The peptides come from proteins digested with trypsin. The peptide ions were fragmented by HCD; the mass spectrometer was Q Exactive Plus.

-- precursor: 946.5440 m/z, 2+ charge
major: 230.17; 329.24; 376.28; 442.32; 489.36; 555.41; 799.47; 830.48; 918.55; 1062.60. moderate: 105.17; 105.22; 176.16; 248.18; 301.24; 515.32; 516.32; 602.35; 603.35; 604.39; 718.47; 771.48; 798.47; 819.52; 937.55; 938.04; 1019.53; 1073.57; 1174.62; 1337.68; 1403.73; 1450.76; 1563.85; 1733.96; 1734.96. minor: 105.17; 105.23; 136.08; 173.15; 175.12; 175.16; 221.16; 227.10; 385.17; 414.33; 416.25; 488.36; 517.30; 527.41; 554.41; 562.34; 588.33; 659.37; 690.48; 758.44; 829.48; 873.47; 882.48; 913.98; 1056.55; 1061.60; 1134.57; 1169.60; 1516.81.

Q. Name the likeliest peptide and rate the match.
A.
* [TMT6plex]-VLLYTQDPEDLK[TMT6plex] | 0.99

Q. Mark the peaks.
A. 376.28 is y1 +K[TMT6plex] | 489.36 is y2 +L | 604.39 is y3 +D | 830.48 is y5 +PE | 1073.57 is y7 +QD | 1174.62 is y8 +T | 1337.68 is y9 +Y | 1450.76 is y10 +L | 1563.85 is y11 +L | 329.24 is b1 +[TMT6plex]-V | 442.32 is b2 +L | 555.41 is b3 +L | 718.47 is b4 +Y | 819.52 is b5 +T | 1062.60 is b7 +QD | 1403.73 is b10 +PED | 1516.81 is b11 +L | 1056.55 is y7-NH3 | 301.24 is a1 | 414.33 is a2 | 527.41 is a3 | 690.48 is a4 | 938.04 is parent-NH3^2 | 227.10 is internal PE | 136.08 is Y immonium | 230.17 is intact tag

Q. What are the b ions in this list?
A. b1, b2, b3, b4, b5, b7, b10 and b11.